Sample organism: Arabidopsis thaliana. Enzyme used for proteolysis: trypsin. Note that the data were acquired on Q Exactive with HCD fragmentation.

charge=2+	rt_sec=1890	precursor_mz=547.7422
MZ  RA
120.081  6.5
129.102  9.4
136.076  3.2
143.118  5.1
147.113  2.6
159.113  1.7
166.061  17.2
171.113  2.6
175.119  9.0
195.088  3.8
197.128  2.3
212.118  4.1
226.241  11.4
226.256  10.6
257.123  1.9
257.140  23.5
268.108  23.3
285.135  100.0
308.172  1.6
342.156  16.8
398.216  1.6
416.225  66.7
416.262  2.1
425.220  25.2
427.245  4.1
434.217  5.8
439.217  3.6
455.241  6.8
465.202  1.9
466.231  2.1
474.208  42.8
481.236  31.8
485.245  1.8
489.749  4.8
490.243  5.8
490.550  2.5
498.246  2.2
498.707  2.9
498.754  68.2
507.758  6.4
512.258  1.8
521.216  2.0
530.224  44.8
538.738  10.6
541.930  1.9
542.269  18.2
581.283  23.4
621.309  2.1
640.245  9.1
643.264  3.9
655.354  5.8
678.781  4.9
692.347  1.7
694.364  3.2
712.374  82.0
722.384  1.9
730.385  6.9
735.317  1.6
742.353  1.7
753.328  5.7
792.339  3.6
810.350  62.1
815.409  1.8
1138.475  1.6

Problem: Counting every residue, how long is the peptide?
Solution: It has 10 residues.

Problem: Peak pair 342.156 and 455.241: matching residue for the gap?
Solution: Here the gap is 113.085, a match for leucine or isoleucine (L/I) with its residue mass of 113.084.

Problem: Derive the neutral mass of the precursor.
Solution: The calculation (m/z − 1.00728) × 2 returns 1093.470 Da.

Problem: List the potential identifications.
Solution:
* FHGIGS[+79.9663]PGSR (99%)

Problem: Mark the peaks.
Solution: 120.081 (imm F); 143.118 (internal-GI-CO); 171.113 (internal-GI); 175.119 (y1); 195.088 (internal-HG); 257.140 (a2); 285.135 (b2); 308.172 (internal-HGI); 342.156 (b3); 398.216 (y4-H2O); 416.225 (y4); 425.220 (y9-H3PO4 2+); 427.245 (a4); 455.241 (b4); 465.202 (y9-H2O 2+); 474.208 (y9 2+); 485.245 (y5-H3PO4); 498.754 (p-H3PO4 2+); 512.258 (b5); 538.738 (p-H2O 2+); 542.269 (y6-H3PO4); 581.283 (b6-H3PO4); 640.245 (y6); 655.354 (y7-H3PO4); 712.374 (y8-H3PO4); 735.317 (y7-H2O); 753.328 (y7); 792.339 (y8-H2O); 810.350 (y8)

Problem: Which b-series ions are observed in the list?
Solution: b2, b3, b4 and b5.

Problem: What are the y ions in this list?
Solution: y1, y4, y6, y7, y8 and y9.

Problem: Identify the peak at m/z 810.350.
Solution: The signal at m/z 810.350 is annotated y8: the last 8 residues (GIGSPGSR), charge 1+.